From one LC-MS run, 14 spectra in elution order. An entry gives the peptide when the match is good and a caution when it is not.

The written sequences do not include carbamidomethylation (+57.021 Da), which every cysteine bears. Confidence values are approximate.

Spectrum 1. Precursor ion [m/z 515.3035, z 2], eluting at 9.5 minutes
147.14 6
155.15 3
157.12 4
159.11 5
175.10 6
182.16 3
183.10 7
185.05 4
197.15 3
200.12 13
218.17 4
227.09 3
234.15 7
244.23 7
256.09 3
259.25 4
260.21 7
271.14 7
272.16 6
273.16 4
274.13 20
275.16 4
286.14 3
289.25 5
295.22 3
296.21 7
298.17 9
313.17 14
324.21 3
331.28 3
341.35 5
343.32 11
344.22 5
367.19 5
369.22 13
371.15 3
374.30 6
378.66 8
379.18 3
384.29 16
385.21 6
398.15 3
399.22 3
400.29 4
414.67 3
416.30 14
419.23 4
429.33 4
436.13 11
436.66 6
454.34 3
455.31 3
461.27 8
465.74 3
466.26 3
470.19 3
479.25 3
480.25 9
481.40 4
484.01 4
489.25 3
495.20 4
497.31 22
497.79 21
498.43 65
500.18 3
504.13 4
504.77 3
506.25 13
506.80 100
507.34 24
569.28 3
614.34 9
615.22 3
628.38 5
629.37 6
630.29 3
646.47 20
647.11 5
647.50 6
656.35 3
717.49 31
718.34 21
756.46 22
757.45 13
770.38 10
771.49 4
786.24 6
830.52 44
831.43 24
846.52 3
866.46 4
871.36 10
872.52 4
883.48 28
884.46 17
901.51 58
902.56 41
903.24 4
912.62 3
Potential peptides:
1) ALQKQSNLK - moderate
2) AQLKQSNLK - very low
The peaks leave doubt about the order of one residue pair.
Identified fragments, assuming the first: 717.49 is y6, 883.48 is b8, 884.46 is b8 M+1, 313.17 is b3, 506.25 is prec-18^2, 770.38 is b7, 461.27 is y4, 296.21 is b3-17, 260.21 is y2, 374.30 is y3, 147.14 is y1, 771.49 is b7 M+1, 157.12 is a2, 866.46 is b8-17, 185.05 is b2, 569.28 is b5, 656.35 is b6

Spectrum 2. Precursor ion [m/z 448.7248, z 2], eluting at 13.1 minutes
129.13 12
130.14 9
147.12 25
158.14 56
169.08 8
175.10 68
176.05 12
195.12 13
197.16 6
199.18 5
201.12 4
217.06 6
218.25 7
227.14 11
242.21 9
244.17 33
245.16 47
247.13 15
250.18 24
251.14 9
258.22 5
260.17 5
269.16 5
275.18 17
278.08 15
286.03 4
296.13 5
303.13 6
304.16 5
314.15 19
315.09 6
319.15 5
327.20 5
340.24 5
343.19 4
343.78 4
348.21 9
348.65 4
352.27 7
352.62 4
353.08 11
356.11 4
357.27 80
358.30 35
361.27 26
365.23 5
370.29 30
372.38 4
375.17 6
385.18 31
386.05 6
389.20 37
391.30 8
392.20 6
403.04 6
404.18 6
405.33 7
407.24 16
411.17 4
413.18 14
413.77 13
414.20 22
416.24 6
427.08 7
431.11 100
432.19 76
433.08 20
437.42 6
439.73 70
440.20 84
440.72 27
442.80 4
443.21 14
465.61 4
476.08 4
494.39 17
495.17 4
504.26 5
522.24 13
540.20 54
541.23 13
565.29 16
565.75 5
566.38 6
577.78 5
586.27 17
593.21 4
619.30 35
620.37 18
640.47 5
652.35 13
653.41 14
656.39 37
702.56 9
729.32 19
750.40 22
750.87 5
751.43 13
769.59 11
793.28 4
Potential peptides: unassigned

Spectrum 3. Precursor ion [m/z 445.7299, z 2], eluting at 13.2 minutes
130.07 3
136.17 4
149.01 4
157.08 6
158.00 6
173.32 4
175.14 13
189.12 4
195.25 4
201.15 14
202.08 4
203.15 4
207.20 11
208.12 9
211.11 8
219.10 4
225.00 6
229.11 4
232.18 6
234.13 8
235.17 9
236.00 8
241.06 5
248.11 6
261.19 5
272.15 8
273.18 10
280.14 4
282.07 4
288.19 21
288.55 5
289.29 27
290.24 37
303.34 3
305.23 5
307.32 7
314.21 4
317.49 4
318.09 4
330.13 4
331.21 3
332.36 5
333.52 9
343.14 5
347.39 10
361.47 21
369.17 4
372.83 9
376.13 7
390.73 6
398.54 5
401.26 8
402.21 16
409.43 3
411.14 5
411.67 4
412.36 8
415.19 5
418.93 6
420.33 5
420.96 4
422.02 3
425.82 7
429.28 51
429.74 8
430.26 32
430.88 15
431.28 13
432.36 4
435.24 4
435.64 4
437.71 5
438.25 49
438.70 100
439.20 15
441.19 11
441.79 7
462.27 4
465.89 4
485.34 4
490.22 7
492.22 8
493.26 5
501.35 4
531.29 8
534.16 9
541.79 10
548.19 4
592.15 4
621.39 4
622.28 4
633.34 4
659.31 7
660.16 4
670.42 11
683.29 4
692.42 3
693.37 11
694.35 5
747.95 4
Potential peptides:
1) SLSIEADR - high
Identified fragments: 290.24 is y2, 288.19 is b3, 402.21 is y7^2, 201.15 is b2, 175.14 is y1, 273.18 is y2-17, 401.26 is b4, 272.15 is y2-18, 490.22 is y4

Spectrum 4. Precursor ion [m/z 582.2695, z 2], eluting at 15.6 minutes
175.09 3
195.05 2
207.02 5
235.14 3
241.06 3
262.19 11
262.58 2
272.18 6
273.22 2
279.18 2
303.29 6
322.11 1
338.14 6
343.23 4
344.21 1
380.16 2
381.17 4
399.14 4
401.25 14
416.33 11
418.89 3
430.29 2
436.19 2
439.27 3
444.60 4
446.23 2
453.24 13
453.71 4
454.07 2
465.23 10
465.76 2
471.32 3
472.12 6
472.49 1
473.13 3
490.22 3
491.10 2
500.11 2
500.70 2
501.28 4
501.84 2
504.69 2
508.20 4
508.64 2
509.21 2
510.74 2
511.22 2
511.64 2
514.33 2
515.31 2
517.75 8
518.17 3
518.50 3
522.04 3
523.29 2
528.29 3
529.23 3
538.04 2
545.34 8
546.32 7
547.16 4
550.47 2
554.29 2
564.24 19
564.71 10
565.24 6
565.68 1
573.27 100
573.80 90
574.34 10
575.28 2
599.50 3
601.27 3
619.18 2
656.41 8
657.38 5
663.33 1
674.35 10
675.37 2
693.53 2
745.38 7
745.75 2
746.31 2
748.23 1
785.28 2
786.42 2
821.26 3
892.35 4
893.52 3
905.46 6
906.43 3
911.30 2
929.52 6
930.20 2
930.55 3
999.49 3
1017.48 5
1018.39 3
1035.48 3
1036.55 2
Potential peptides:
1) YASGEGQQAPR - high
Identified fragments: 573.27 is prec-18^2, 453.24 is y4-18, 465.23 is y9^2, 656.41 is y6, 929.52 is y9, 272.18 is y2, 508.20 is b5, 892.35 is b9, 343.23 is y3, 235.14 is b2, 175.09 is y1, 471.32 is y4, 599.50 is y5, 490.22 is b5-18, 821.26 is b8

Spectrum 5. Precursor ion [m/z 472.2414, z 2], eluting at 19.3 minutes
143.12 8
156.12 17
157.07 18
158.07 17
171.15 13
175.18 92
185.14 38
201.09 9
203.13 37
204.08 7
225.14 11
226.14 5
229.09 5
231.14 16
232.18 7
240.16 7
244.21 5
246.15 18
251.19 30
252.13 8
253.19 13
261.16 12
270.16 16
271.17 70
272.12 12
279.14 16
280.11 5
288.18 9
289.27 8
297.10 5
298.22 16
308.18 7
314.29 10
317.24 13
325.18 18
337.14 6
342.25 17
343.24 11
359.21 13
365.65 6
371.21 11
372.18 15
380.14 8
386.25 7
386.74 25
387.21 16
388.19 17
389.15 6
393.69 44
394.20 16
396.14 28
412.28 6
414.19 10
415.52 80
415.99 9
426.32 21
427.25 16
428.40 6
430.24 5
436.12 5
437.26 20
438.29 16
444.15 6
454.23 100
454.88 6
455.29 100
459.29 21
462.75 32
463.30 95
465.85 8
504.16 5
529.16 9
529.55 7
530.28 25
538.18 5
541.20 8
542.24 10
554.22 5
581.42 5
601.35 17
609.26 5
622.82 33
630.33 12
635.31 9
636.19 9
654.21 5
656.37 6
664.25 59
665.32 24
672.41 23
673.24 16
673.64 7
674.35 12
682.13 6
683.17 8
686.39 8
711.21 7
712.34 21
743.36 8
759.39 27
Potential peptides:
1) LAETGEAPR - very low
Identified fragments: 463.30 is prec-18^2, 175.18 is y1, 185.14 is b2, 759.39 is y7, 672.41 is b7, 601.35 is b6, 630.33 is y6, 343.24 is y3, 314.29 is b3, 415.99 is y8^2

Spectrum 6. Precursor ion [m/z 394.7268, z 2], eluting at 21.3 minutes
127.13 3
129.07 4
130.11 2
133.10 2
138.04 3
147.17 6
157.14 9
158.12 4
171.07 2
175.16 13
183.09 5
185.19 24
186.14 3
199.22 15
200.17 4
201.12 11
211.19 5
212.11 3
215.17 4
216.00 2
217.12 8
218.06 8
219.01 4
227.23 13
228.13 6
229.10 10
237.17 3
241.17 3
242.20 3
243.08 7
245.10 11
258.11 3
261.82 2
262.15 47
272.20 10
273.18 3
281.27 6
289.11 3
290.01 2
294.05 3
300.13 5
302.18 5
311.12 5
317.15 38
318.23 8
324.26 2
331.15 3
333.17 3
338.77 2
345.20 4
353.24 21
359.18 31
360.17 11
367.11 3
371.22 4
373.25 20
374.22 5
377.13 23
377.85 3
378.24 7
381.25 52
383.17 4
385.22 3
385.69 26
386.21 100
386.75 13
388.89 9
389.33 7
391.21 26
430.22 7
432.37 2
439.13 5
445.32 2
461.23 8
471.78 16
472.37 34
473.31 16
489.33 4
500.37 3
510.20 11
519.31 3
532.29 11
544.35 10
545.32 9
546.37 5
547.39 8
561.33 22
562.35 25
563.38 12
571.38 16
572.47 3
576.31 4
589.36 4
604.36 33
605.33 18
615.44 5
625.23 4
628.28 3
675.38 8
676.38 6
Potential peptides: no confident match

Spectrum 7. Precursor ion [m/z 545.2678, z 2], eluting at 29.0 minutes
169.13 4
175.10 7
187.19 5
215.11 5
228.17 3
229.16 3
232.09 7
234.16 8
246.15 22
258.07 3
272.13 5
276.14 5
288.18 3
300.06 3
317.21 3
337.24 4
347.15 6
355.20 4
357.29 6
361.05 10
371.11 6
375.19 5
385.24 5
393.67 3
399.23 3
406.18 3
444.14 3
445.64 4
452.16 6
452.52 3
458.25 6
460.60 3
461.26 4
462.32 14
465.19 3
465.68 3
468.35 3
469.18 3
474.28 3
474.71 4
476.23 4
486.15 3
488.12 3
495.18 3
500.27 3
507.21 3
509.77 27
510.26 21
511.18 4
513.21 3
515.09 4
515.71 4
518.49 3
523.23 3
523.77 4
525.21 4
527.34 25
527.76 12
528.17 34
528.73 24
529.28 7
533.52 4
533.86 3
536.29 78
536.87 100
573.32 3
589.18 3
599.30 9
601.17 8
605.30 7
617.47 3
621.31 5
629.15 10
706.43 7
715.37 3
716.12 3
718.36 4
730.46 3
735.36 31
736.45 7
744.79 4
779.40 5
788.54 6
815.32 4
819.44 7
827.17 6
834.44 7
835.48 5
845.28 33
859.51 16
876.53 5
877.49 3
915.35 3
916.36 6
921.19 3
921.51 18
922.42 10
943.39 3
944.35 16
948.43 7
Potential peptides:
1) APSVNNCLSK - very high
Identified fragments: 536.29 is prec-18^2, 735.36 is y6, 509.77 is y9^2, 921.51 is y8, 922.42 is y8 M+1, 234.16 is y2, 736.45 is y6 M+1, 834.44 is y7, 347.15 is y3, 621.31 is y5, 169.13 is b2, 355.20 is b4, 337.24 is b4-18, 469.18 is b5, 943.39 is b9, 507.21 is y4, 228.17 is a3

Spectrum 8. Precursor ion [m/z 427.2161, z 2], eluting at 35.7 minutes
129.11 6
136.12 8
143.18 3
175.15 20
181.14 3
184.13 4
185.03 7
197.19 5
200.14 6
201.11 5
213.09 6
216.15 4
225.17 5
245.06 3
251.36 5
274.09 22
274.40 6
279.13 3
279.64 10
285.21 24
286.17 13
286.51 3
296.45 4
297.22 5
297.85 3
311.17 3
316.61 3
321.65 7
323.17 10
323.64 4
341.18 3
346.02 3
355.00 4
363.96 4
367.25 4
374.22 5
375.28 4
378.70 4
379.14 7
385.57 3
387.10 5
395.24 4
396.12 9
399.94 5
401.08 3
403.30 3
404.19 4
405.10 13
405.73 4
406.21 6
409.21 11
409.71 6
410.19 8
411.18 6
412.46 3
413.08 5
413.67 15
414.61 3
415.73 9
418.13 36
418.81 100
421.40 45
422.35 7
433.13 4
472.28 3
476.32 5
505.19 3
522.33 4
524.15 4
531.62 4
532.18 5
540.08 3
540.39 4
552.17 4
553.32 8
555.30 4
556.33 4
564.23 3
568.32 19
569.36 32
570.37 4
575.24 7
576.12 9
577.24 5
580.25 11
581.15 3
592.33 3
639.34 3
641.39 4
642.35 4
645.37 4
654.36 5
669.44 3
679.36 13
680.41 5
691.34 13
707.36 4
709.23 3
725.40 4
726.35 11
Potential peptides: none found

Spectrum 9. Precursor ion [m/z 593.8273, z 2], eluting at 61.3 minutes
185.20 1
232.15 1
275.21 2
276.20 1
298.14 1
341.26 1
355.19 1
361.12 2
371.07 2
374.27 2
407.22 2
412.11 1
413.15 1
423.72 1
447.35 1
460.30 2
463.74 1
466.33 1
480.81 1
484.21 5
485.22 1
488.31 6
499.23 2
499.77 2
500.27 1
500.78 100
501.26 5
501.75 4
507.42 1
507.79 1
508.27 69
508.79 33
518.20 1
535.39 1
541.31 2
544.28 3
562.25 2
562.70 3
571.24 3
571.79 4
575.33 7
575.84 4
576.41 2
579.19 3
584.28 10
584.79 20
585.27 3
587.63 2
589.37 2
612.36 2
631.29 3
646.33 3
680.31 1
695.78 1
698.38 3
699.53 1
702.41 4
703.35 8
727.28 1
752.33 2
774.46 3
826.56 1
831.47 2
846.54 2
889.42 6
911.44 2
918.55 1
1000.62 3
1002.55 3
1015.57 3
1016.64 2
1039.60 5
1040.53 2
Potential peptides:
1) GLPSELTNVQK at M+1 - high
Identified fragments: 508.27 is y9^2, 584.28 is prec-18^2, 488.31 is y4, 1039.60 is b10, 484.21 is b5, 702.41 is y6, 571.24 is y5-18, 698.38 is b7, 1015.57 is y9, 1016.64 is y9 M+1, 1040.53 is b10 M+1, 485.22 is b5 M+1, 699.53 is b7 M+1

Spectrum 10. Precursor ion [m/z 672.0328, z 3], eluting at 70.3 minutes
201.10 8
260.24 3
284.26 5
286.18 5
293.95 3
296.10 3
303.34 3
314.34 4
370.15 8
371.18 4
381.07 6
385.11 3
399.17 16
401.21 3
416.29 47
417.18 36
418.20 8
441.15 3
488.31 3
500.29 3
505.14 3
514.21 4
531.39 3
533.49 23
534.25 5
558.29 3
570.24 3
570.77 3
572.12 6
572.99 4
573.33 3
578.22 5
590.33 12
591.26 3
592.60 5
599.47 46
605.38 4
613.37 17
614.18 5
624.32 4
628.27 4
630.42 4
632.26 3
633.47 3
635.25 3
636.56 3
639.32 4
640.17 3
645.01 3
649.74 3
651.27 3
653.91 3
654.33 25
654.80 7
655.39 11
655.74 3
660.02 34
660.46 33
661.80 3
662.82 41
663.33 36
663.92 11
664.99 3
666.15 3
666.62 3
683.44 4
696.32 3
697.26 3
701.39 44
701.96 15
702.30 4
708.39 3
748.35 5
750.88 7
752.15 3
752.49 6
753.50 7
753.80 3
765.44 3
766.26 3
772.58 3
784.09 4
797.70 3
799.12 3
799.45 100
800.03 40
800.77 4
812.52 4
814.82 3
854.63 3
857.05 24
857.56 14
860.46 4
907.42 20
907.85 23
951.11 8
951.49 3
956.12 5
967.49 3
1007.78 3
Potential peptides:
1) LSTDPVPSGSQYKPVVLAR - high
Identified fragments: 799.45 is y15^2, 701.39 is y13^2, 654.33 is y6, 857.05 is y16^2, 533.49 is y15^3, 907.85 is y17^2, 613.37 is b6, 399.17 is b4-18 or b8^2, 201.10 is b2, 951.11 is y18^2, 614.18 is b6 M+1, 514.21 is b5

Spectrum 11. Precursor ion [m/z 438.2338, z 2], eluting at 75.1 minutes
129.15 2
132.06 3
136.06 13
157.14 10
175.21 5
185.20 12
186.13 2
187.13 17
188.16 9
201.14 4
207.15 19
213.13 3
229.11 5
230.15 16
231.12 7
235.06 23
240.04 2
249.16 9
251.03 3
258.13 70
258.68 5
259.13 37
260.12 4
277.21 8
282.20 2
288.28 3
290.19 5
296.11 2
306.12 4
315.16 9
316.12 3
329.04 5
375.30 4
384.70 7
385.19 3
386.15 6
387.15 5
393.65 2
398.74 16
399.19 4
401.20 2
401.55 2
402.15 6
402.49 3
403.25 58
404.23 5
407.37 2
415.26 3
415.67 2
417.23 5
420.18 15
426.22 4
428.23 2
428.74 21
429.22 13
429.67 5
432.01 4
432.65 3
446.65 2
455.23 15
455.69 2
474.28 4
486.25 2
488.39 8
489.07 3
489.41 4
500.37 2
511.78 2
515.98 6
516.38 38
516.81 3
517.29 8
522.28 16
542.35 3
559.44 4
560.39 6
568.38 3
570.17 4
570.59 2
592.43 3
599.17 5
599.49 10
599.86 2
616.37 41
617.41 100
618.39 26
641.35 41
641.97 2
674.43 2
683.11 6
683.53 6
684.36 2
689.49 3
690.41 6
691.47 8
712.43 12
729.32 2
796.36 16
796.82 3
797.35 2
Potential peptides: not identified

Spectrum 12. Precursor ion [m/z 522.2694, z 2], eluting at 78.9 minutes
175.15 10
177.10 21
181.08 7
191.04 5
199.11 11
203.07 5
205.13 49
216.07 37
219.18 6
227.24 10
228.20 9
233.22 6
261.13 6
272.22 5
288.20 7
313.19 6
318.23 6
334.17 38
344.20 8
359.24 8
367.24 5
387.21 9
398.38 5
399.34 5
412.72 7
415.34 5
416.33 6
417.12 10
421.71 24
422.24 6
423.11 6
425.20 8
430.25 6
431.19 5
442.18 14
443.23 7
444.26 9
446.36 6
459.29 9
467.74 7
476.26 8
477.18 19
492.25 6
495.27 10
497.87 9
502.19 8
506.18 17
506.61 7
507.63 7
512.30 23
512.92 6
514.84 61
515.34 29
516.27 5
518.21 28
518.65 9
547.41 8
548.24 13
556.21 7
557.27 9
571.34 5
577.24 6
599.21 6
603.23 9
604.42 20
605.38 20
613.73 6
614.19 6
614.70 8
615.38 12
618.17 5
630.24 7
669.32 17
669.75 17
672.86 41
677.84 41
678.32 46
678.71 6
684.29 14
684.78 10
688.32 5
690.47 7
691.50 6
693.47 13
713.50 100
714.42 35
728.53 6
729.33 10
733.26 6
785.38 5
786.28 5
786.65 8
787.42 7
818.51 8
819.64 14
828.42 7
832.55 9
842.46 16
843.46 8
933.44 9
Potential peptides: unknown

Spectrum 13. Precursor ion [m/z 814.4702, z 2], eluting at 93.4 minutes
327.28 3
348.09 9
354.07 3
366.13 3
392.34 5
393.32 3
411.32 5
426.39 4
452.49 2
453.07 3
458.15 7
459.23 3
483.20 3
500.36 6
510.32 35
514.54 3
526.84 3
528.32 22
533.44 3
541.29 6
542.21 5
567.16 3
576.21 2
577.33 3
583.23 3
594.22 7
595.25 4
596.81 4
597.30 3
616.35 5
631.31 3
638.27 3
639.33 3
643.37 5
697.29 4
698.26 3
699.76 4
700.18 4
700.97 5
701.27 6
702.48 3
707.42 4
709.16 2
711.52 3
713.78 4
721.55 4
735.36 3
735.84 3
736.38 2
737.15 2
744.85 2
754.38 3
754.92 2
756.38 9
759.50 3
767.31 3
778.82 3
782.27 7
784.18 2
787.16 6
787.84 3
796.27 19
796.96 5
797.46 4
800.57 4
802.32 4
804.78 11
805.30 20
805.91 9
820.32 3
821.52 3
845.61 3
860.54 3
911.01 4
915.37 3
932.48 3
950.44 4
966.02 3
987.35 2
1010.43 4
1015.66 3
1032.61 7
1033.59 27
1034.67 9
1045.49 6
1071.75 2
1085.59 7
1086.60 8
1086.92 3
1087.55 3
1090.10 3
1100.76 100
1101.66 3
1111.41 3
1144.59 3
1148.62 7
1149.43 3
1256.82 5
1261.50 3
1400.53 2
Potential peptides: no peptide assigned

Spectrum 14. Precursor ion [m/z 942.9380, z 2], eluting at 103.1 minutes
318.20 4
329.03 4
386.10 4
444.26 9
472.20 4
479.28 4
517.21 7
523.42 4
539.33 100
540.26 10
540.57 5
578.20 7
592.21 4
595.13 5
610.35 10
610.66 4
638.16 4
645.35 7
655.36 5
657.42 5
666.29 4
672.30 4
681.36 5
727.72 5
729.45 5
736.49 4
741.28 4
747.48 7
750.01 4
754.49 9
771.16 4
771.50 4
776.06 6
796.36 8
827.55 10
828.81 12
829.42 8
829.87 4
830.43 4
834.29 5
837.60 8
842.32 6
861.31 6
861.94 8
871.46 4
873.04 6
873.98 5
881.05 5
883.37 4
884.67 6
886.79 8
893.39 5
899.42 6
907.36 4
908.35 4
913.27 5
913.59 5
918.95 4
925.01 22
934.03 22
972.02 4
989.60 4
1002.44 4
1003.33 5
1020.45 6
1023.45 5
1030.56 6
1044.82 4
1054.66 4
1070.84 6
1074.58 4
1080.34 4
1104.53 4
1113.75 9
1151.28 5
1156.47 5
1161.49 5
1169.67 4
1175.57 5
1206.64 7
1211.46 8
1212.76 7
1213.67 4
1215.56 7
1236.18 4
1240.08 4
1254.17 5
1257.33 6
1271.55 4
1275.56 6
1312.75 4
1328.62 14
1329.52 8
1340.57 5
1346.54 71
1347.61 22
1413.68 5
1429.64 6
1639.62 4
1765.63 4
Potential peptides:
1) DLPDMTVDDSWAPPVAR - very high
Identified fragments: 539.33 is y5, 1346.54 is b12, 934.03 is prec-18^2, 1347.61 is b12 M+1, 1328.62 is b12-18, 828.81 is y15^2, 540.26 is y5 M+1, 610.35 is y6, 754.49 is b7-18, 1329.52 is b12-18 M+1, 796.36 is y7, 645.35 is a6, 1275.56 is b11, 1639.62 is b15, 883.37 is y8, 1002.44 is b9

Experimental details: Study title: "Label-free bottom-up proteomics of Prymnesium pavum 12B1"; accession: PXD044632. Sample source (organism): Prymnesium parvum. Experimental condition: strain: 12B1; material: lyophilized cell pellet; extract: tryptic peptides (urea/SDS lysate). The peptides result from digestion with trypsin. The peptide ions were fragmented by CID; the mass spectrometer was Orbitrap Fusion. Low-resolution MS/MS; allow 0.5 m/z on fragment masses.